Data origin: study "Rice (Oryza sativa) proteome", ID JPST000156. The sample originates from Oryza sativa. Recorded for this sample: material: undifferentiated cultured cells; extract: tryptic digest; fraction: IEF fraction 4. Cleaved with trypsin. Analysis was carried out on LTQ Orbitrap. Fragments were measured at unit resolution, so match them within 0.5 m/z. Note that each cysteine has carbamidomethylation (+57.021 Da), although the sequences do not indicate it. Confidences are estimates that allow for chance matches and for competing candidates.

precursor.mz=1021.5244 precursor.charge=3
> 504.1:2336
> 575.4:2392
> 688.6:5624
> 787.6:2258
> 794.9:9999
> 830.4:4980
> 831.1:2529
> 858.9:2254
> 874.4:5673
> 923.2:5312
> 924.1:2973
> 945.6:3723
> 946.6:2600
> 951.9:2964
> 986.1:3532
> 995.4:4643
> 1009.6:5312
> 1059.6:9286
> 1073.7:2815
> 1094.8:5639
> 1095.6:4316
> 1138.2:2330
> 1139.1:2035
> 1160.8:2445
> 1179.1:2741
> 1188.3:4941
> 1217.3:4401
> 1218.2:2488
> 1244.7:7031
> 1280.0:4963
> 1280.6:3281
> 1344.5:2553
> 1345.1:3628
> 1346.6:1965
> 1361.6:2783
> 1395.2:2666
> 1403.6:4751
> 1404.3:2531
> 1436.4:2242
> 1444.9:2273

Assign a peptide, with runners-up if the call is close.
ATPVNLAHHAYWNLAGEGSGAASVLAETVR, 99%

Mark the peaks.
504.1	y4+
575.4	y5+
688.6	y6+
787.6	y7+
794.9	y17++ or b14++
830.4	b15++ or b25+++
858.9	b16++
874.4	y8+
923.2	b17++
945.6	y9+
946.6	y9+ 13C
951.9	b18++
995.4	b19++
1059.6	b21++
1073.7	y11+
1094.8	b22++
1179.1	b24-H2O++
1188.3	b24++
1217.3	y13+
1218.2	y13+ 13C
1244.7	b25++
1280.0	b26++
1345.1	b27++
1346.6	y14+
1361.6	b12+
1395.2	b28++
1403.6	y15+
1444.9	b29++

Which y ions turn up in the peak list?
y4, y5, y6, y7, y8, y9, y11, y13, y14 and y15.

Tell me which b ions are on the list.
b12, b16, b17, b18, b19, b21, b22, b24, b25, b26, b27, b28 and b29.

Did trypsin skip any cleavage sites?
The peptide contains none.